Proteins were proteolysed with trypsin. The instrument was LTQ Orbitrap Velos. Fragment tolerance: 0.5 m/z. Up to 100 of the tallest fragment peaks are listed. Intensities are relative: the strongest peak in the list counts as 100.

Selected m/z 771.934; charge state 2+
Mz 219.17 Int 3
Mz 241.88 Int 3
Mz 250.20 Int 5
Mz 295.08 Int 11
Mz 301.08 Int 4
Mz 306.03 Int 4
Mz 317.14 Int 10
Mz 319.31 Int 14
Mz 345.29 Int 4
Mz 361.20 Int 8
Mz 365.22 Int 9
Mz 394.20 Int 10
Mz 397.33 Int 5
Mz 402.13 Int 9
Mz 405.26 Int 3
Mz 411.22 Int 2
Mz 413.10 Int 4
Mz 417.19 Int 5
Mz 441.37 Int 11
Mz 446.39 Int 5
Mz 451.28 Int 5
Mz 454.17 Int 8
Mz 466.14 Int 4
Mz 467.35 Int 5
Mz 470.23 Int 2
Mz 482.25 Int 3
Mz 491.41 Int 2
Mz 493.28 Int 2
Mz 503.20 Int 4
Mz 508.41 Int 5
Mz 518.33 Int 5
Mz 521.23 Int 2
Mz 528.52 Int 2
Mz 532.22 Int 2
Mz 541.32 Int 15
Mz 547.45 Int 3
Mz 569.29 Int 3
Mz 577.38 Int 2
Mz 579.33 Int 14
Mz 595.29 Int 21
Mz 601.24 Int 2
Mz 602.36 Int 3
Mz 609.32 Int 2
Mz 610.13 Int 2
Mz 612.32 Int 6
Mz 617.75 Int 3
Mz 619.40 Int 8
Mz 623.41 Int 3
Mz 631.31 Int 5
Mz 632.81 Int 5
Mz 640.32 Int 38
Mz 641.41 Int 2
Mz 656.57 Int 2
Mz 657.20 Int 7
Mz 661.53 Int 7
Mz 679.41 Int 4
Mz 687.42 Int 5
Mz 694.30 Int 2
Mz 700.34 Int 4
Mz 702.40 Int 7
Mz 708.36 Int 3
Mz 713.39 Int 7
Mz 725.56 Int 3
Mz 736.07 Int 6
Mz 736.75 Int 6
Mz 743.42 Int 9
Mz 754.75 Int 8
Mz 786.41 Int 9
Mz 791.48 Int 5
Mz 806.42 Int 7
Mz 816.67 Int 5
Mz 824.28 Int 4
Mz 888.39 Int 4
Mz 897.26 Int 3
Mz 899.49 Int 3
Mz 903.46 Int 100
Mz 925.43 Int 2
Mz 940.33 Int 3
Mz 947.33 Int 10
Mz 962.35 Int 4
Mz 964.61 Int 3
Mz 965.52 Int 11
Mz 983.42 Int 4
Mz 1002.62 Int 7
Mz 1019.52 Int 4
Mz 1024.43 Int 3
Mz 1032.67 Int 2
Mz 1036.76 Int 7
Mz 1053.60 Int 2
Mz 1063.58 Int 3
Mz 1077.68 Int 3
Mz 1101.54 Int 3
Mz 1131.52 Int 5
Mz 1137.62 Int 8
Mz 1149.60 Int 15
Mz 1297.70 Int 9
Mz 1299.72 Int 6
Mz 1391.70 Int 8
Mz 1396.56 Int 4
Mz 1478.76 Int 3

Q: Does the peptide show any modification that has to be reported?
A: No reportable modification.

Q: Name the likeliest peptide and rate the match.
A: VFFFVPNIIGYAR
Confidence: 99%
Competing matches: none found

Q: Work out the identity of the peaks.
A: 903.46 y8, 640.32 b5, 541.32 b4, 1149.60 y10, 579.33 y5, 394.20 b3, 1297.70 b11, 806.42 y7, 1002.62 y9, 612.32 a5, 466.14 y4, 1077.68 b9, 964.61 b8, 219.17 a2, 641.41 b5 iso1